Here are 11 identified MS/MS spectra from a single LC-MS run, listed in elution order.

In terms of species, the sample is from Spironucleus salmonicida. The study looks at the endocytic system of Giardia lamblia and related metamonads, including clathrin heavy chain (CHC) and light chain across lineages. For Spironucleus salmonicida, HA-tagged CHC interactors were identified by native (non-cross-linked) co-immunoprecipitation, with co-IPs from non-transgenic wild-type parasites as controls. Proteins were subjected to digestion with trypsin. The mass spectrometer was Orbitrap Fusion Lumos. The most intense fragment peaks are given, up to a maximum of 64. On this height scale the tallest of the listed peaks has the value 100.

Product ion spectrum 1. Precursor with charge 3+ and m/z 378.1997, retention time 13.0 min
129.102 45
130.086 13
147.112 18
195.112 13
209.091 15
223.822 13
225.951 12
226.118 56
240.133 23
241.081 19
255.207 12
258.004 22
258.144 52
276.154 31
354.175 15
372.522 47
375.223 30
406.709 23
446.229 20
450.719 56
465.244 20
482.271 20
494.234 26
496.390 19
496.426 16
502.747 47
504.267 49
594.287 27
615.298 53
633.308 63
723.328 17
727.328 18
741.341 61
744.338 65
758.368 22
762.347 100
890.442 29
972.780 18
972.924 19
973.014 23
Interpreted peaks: 129.102 y(1)-H2O, 130.086 y(1)-NH3, 147.112 y(1), 226.118 b(2)-NH3, 258.144 y(2)-H2O, 276.154 y(2), 372.522 prec-NH3^3, 375.223 y(3), 482.271 b(4)-H2O, 494.234 y(8)-NH3^2, 502.747 y(8)^2, 504.267 y(4), 615.298 y(5)-H2O, 633.308 y(5), 741.341 b(6)-NH3, 744.338 y(6)-H2O, 758.368 b(6), 762.347 y(6), 890.442 y(7)
ID: KNKEEEVEK
Estimated probability: 99%

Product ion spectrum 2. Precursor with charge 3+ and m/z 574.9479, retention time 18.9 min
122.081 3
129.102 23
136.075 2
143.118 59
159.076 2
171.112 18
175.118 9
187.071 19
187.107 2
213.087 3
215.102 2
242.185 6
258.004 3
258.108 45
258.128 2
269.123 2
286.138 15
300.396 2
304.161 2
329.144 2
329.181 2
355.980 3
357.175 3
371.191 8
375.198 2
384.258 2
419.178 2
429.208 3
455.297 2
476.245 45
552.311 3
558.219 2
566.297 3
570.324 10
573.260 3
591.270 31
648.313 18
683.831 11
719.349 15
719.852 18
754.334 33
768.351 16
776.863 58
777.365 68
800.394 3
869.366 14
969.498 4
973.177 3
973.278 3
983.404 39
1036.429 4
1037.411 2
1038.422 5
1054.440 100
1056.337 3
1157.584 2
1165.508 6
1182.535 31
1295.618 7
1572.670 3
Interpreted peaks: 136.075 imm(Y), 143.118 a(2), 159.076 DA-CO internal, 171.112 b(2), 175.118 y(1), 187.071 DA internal, 187.107 VD-CO internal, 215.102 VD internal, 242.185 LK internal, 258.108 DAA internal, 286.138 b(3), 304.161 y(2), 329.181 a(4), 357.175 b(4), 371.191 DAAL internal, 375.198 y(3), 384.258 AALK internal, 429.208 KAND internal, 476.245 y(4), 573.260 y(5)-H2O, 591.270 y(5), 648.313 y(11)^2, 683.831 y(12)^2, 719.349 y(13)^2, 719.852 y(13)^2 iso1, 754.334 y(6), 768.351 y(14)-NH3^2, 776.863 y(14)^2, 777.365 y(14)^2 iso1, 869.366 y(7), 969.498 b(10), 983.404 y(8), 1036.429 y(9)-H2O, 1037.411 y(9)-NH3, 1054.440 y(9), 1165.508 y(10)-NH3, 1182.535 y(10), 1295.618 y(11)
ID: AVDAALKANDYDTAER
Estimated probability: 99%

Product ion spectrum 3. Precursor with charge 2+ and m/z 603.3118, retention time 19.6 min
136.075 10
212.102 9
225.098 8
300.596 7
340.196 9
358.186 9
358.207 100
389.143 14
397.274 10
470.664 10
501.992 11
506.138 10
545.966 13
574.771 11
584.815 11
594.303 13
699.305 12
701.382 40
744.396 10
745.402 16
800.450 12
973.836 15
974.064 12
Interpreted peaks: 136.075 imm(Y), 212.102 PN internal, 225.098 b(2)-H2O, 340.196 y(3)-H2O, 358.207 y(3), 389.143 b(3)-NH3, 594.303 prec-H2O^2, 701.382 y(6), 800.450 y(7)
ID: QNYVETIPNK
Estimated probability: 90%

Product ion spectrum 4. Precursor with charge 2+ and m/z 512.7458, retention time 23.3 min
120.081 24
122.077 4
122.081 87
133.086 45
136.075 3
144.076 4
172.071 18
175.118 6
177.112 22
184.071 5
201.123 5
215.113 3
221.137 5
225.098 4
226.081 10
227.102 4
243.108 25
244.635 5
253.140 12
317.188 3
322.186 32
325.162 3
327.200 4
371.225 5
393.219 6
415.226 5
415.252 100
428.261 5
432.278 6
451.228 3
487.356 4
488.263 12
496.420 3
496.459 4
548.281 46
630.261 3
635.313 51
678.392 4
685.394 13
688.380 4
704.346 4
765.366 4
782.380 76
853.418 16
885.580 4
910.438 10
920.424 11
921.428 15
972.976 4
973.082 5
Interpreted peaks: 120.081 imm(F), 144.076 a(2), 172.071 b(2), 175.118 y(1), 215.113 a(3), 225.098 b(3)-H2O, 226.081 b(3)-NH3, 227.102 PE internal, 243.108 b(3), 322.186 y(2), 451.228 y(3), 548.281 y(4), 635.313 y(5), 782.380 y(6), 853.418 y(7), 910.438 y(8)
ID: NGAFSPEFR
Estimated probability: 99%

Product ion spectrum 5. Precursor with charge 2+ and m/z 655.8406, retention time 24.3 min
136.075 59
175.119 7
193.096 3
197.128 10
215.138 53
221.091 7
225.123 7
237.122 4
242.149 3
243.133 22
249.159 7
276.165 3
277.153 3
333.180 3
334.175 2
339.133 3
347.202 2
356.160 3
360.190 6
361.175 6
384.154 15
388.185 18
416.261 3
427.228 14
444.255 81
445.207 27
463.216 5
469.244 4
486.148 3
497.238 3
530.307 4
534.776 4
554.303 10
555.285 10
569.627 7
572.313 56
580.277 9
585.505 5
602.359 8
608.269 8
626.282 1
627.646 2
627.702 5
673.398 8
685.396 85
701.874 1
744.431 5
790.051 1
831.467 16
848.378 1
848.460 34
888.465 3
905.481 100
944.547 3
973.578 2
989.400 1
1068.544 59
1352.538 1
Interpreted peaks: 136.075 imm(Y), 175.119 y(1), 193.096 YG-CO internal, 215.138 a(2), 221.091 YG internal, 225.123 b(2)-H2O, 242.149 IQ internal, 243.133 b(2), 249.159 LY-CO internal, 276.165 y(2), 277.153 LY internal, 334.175 LYG internal, 347.202 y(3), 384.154 YGY internal, 388.185 b(3)-H2O, 427.228 y(4)-NH3, 444.255 y(4), 445.207 b(4)-H2O, 463.216 b(4), 497.238 LYGY internal, 534.776 y(9)^2, 554.303 y(5)-H2O, 555.285 y(5)-NH3, 572.313 y(5), 608.269 b(5)-H2O, 626.282 b(5), 685.396 y(6), 848.460 y(7), 905.481 y(8), 1068.544 y(9)
ID: ELYGYIQPATR
Estimated probability: 99%
Probable second peptide in the scan: TYNTQNNSTISAASVLQR (3+), giving 416.261 y(3), 602.359 y(5), 673.398 y(6), 744.431 y(7), 831.467 y(8), 944.547 y(9)

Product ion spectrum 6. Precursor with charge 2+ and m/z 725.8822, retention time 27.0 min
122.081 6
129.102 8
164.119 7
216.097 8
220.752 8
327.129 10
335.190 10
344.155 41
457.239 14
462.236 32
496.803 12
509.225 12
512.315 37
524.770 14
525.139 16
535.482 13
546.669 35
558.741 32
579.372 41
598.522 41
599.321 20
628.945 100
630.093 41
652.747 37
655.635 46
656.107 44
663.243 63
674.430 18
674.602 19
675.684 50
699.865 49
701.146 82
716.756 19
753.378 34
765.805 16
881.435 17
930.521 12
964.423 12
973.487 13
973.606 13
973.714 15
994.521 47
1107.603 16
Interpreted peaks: 129.102 y(1)-H2O, 216.097 b(2), 327.129 b(3)-NH3, 335.190 y(3), 344.155 b(3), 457.239 b(4), 753.378 y(7), 881.435 y(8), 930.521 y(9)-CH4SO, 994.521 y(9), 1107.603 y(10)
ID: TNQLIQAM(+15.99)SLSTK
Estimated probability: 99%

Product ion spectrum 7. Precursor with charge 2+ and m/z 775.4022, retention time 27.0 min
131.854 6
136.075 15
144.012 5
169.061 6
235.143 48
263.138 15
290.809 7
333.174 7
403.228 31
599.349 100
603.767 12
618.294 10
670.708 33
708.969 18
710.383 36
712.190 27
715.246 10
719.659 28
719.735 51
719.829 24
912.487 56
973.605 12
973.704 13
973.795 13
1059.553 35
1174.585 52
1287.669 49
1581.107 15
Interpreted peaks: 136.075 imm(Y), 235.143 a(2), 263.138 b(2), 403.228 y(4), 599.349 y(6), 710.383 y(7)-NH3, 912.487 y(9), 1059.553 y(10), 1174.585 y(11), 1287.669 y(12)
ID: YVLDFGQQPVGQAK
Estimated probability: 90%

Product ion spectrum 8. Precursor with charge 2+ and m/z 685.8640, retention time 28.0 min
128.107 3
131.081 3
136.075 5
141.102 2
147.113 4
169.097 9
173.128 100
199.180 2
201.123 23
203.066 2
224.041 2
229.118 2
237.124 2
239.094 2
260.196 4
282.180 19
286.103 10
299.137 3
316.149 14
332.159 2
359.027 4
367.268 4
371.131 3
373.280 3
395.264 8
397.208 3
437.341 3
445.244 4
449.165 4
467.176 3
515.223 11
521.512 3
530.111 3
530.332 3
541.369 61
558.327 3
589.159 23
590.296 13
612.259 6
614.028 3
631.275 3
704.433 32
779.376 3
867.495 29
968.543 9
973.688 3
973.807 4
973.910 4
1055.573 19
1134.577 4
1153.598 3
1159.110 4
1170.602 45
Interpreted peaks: 136.075 imm(Y), 141.102 PA-CO internal, 147.113 y(1), 169.097 PA internal, 173.128 a(2), 201.123 b(2), 203.066 DS internal, 229.118 ID internal, 260.196 y(2), 282.180 PAL internal, 316.149 b(3), 332.159 YPA internal, 373.280 y(3), 395.264 PALI internal, 445.244 YPAL internal, 467.176 DSTY internal, 541.369 y(5), 704.433 y(6), 867.495 y(7), 968.543 y(8), 1055.573 y(9), 1170.602 y(10)
ID: SIDSTYYPALIK
Estimated probability: 99%

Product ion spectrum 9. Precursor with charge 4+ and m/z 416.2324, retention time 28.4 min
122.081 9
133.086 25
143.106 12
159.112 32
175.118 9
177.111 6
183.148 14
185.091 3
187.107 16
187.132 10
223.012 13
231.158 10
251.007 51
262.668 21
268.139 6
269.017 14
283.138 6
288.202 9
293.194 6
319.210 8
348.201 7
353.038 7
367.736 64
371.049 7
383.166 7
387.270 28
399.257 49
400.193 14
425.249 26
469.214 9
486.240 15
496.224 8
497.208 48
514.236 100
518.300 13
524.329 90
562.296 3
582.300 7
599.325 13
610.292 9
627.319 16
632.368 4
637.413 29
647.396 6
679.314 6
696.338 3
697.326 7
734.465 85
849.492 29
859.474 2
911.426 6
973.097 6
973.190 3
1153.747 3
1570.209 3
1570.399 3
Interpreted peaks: 159.112 SV-CO internal, 175.118 y(1), 187.107 SV internal, 262.668 y(4)^2, 268.139 b(2)-NH3, 288.202 y(2), 319.210 y(5)^2, 348.201 PLH internal, 367.736 y(6)^2, 383.166 b(3)-NH3, 387.270 y(3), 400.193 b(3), 425.249 y(7)^2, 486.240 a(4), 496.224 b(4)-H2O, 497.208 b(4)-NH3, 514.236 b(4), 518.300 y(9)^2, 524.329 y(4), 599.325 a(5), 610.292 b(5)-NH3, 627.319 b(5), 637.413 y(5), 696.338 b(6)-H2O, 697.326 b(6)-NH3, 734.465 y(6), 849.492 y(7), 911.426 b(8)-NH3
ID: QRDNLSVDPLHVLR
Estimated probability: 99%

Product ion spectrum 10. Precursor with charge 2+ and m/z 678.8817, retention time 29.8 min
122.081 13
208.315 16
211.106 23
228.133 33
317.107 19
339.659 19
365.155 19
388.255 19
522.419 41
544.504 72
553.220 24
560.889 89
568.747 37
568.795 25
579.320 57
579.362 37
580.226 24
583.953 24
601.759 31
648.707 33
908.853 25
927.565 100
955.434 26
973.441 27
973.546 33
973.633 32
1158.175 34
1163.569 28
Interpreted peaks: 211.106 b(2)-NH3, 228.133 b(2), 388.255 y(3), 927.565 y(8)
ID: INDSPVMLVQIK
Estimated probability: 90%

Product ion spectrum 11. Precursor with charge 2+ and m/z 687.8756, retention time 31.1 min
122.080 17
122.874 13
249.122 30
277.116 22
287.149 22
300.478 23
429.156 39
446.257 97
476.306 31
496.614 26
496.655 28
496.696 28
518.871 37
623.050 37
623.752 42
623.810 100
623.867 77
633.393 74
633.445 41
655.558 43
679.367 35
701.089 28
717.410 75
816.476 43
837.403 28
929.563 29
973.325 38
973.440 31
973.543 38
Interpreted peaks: 287.149 a(2), 429.156 b(3)-NH3, 446.257 y(4), 679.367 prec-NH3^2, 717.410 y(7), 816.476 y(8), 929.563 y(9)
ID: QWMIVGTLPTTK
Estimated probability: 90%